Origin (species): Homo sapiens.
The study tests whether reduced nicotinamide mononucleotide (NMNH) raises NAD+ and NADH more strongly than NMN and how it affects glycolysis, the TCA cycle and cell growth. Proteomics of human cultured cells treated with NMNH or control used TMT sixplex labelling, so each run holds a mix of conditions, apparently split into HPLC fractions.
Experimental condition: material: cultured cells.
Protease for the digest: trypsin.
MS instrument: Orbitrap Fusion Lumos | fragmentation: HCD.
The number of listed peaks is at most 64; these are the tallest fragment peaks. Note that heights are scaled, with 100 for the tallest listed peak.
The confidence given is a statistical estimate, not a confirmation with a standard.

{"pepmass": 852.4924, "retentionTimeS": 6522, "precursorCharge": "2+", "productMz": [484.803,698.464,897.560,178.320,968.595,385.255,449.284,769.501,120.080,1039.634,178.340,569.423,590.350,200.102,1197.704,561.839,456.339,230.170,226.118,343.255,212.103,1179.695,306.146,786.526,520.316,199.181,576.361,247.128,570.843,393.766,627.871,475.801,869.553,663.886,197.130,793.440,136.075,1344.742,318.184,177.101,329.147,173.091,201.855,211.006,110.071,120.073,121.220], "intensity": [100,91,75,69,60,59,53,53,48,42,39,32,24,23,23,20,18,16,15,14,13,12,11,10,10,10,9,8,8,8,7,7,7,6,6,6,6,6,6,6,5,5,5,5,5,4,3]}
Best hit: (tmt)-LLLEAQAATGFLLD, probability 0.50; alternatively (tmt)-ILLEAQAATGFIID, probability 0.50
I/L variants: identical fragment masses.
Peak annotations for the first candidate: 120.080 -> immonium F, 173.091 -> internal-AT, 200.102 -> internal-AQ, 230.170 -> whole tag, 247.128 -> y2, 306.146 -> internal-TGF, 329.147 -> internal-EAQ, 343.255 -> b1, 456.339 -> b2, 569.423 -> b3, 698.464 -> b4, 769.501 -> b5, 897.560 -> b6, 968.595 -> b7, 1039.634 -> b8, 1179.695 -> b10-18, 1197.704 -> b10